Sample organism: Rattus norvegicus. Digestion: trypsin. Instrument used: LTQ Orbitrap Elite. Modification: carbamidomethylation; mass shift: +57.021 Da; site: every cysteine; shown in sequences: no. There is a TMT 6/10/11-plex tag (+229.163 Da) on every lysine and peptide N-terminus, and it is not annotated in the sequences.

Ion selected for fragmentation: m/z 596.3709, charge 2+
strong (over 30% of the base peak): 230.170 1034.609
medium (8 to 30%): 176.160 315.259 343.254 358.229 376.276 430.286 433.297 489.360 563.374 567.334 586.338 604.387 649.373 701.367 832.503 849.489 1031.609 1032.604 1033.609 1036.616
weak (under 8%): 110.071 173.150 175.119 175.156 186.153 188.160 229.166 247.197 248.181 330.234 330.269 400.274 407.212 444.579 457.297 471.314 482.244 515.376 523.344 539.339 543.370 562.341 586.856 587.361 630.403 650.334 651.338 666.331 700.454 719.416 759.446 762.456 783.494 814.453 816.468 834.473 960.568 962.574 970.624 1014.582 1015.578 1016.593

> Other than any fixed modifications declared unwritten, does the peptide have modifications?
No reportable modification.

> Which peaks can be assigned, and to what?
- y1, 376.276
- y2, 433.297
- y3, 562.341
- y4, 649.373
- y5, 762.456
- y6, 849.489
- b1, 343.254
- b2, 430.286
- b3, 543.370
- b4, 630.403
- b5, 759.446
- b6, 816.468
- a1, 315.259
- a3, 515.376
- p-H2O²⁺, 587.361
- cleaved tag, 230.170

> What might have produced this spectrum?
LSLSEGK
Certainty: firm

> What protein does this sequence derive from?
Cytokine-like nuclear factor N-PAC (Glyr1, Q5RKH0), residues 129 to 135; it is shared, with other genes numbering 1.